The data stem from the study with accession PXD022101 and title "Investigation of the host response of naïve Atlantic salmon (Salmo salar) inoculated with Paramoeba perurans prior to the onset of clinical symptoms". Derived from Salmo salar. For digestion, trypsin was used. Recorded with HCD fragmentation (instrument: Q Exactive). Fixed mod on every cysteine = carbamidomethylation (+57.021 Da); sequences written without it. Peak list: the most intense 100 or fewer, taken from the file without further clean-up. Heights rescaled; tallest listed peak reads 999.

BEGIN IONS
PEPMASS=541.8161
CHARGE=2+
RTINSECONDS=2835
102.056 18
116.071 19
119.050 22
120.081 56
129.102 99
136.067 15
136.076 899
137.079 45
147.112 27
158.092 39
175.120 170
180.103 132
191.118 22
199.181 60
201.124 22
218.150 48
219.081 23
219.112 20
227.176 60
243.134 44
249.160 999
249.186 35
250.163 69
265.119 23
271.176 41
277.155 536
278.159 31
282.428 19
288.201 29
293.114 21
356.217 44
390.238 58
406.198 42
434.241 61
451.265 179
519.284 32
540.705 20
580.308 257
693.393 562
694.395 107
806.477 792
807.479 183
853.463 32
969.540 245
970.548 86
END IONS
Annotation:
- 102.056: imm. E
- 136.076: imm. Y
- 137.079: imm. Y+i
- 158.092: y1-17
- 175.120: y1
- 199.181: internal IL-28
- 227.176: internal IL
- 243.134: internal LE
- 249.160: a2
- 250.163: a2+i
- 265.119: internal EY-28
- 271.176: y2-17
- 277.155: b2
- 278.159: b2+i
- 288.201: y2
- 293.114: internal EY
- 356.217: internal ILE
- 390.238: b3
- 406.198: internal LEY
- 434.241: y3-17
- 451.265: y3
- 519.284: internal YILE
- 580.308: y4
- 693.393: y5
- 694.395: y5+i
- 806.477: y6
- 807.479: y6+i
- 969.540: y7
- 970.548: y7+i
Likeliest peptide: IYILEYLR
Reliability: 99%
Precursor error: +0.4 ppm; Matched intensity: 90%; Backbone bonds with an ion: 7 of 7; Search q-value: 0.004; Observed mass: 1081.618 Da